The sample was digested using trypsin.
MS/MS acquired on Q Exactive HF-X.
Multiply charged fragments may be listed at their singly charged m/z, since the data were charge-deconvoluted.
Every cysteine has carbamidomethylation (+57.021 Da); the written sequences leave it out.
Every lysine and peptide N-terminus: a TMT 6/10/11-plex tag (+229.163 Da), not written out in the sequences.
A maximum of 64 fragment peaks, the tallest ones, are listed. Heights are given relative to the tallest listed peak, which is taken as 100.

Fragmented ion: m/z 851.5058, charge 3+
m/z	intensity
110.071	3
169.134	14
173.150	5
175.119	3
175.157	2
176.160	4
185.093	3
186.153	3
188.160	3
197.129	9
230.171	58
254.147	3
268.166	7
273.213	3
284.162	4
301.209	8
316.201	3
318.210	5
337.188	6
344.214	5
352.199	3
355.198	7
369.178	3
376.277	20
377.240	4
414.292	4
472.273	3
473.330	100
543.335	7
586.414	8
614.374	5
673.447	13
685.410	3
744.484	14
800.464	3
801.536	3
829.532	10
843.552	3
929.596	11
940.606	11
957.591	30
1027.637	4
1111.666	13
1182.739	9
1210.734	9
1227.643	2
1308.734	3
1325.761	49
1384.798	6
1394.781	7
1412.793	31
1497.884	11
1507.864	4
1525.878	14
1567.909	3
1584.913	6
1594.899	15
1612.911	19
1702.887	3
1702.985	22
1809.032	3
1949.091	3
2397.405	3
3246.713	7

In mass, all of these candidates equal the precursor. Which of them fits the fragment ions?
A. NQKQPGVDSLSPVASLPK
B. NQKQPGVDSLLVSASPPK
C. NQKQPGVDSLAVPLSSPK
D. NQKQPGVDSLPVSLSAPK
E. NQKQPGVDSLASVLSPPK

Choose A, NQKQPGVDSLSPVASLPK.

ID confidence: 99%
Peak assignments: 169.13 PV-CO internal, 185.09 SP internal, 197.13 PV internal, 230.17 cleaved tag, 268.17 PVA internal, 284.16 SPV internal, 344.21 b1+, 355.20 SPVA internal, 369.18 PGVD internal, 376.28 y1+, 472.27 b2+, 473.33 y2+, 586.41 y3+, 614.37 y10++, 673.45 y4+, 744.48 y5+, 801.54 a3+, 829.53 b3+, 843.55 y6+, 929.60 a4+, 940.61 y7+, 957.59 b4+, 1027.64 y8+, 1111.67 b6+, 1182.74 a7+, 1210.73 b7+, 1308.73 b8-NH3+, 1325.76 b8+, 1384.80 a9+, 1394.78 b9-H2O+, 1412.79 b9+, 1497.88 a10+, 1507.86 b10-H2O+, 1525.88 b10+, 1584.91 a11+, 1594.90 b11-H2O+, 1612.91 b11+, 1809.03 b13+, 1949.09 b15-H2O+